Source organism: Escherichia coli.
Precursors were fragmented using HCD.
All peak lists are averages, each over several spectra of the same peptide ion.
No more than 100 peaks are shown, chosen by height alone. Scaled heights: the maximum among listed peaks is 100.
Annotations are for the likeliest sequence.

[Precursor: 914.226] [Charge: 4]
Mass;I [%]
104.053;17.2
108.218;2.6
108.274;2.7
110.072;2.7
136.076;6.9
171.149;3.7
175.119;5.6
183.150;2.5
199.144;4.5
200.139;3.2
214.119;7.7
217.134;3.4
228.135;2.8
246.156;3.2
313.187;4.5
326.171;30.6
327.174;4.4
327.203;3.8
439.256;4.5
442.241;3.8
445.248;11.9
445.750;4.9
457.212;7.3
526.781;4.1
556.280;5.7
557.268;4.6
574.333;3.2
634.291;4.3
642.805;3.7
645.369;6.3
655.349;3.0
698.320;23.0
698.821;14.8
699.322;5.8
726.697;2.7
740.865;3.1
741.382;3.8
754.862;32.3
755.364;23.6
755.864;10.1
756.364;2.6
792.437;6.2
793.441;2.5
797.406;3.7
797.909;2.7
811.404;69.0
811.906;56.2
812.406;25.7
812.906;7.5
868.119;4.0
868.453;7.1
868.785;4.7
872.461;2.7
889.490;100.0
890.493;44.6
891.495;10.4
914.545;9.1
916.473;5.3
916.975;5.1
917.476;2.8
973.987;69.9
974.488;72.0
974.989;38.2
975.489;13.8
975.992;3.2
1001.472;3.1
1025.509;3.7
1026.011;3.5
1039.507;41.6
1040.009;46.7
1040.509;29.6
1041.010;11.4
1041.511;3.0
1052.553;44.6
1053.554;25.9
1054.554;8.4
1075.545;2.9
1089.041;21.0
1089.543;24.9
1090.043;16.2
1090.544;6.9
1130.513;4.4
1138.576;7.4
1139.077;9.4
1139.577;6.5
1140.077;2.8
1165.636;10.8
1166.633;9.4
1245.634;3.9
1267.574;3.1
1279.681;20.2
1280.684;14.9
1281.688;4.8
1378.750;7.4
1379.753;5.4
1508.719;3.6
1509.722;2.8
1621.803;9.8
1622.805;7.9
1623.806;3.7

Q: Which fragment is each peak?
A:
  104.053 M immonium
  110.072 H immonium
  136.076 Y immonium
  171.149 internal VV-CO
  175.119 y1
  199.144 internal VV
  200.139 internal NL-CO
  214.119 internal VN
  228.135 internal NL
  246.156 y2
  313.187 internal VVN
  326.171 internal PID
  327.174 internal PID isotope
  327.203 internal VNL
  439.256 internal LPID
  442.241 b4
  445.248 y8++
  445.750 y8++ isotope
  457.212 internal PIDM
  526.781 y9++
  556.280 internal PIDMV
  557.268 b5
  574.333 y5
  634.291 b11++
  645.369 y6
  655.349 internal PIDMVV
  698.320 b12++
  698.821 b12++ isotope
  699.322 b12++ 2nd isotope
  754.862 b13++
  755.364 b13++ isotope
  755.864 b13++ 2nd isotope
  756.364 b13++ 3rd isotope
  792.437 y7
  793.441 y7 isotope
  811.404 b14++
  811.906 b14++ isotope
  812.406 b14++ 2nd isotope
  812.906 b14++ 3rd isotope
  868.119 b23+++
  868.453 b23+++ isotope
  868.785 b23+++ 2nd isotope
  889.490 y8
  890.493 y8 isotope
  891.495 y8 2nd isotope
  916.473 b16++
  916.975 b16++ isotope
  917.476 b16++ 2nd isotope
  973.987 b17++
  974.488 b17++ isotope
  974.989 b17++ 2nd isotope
  975.489 b17++ 3rd isotope
  1001.472 b9
  1039.507 b18++
  1040.009 b18++ isotope
  1040.509 b18++ 2nd isotope
  1041.010 b18++ 3rd isotope
  1052.553 y9
  1053.554 y9 isotope
  1054.554 y9 2nd isotope
  1089.041 b19++
  1089.543 b19++ isotope
  1090.043 b19++ 2nd isotope
  1090.544 b19++ 3rd isotope
  1130.513 b10
  1138.576 b20++
  1139.077 b20++ isotope
  1139.577 b20++ 2nd isotope
  1140.077 b20++ 3rd isotope
  1165.636 y10
  1166.633 y10 isotope
  1267.574 b11
  1279.681 y11
  1280.684 y11 isotope
  1281.688 y11 2nd isotope
  1378.750 y12
  1379.753 y12 isotope
  1508.719 b13
  1509.722 b13 isotope
  1621.803 b14
  1622.805 b14 isotope
  1623.806 b14 2nd isotope

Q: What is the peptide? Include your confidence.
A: RGLDDAIMEEHQILPIDMVVVNLYPFAQTVAR
Confidence: very high

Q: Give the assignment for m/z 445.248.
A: At m/z 445.248 the ion is y8++, which denotes the last 8 residues (PFAQTVAR), charge 2+.

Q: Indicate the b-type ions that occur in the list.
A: b4, b5, b9, b10, b11, b12, b13, b14, b16, b17, b18, b19, b20 and b23.

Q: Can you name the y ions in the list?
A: y1, y2, y5, y6, y7, y8, y9, y10, y11 and y12.

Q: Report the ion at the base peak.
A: It is y8 at m/z 889.490: the last 8 residues (PFAQTVAR), charge 1+.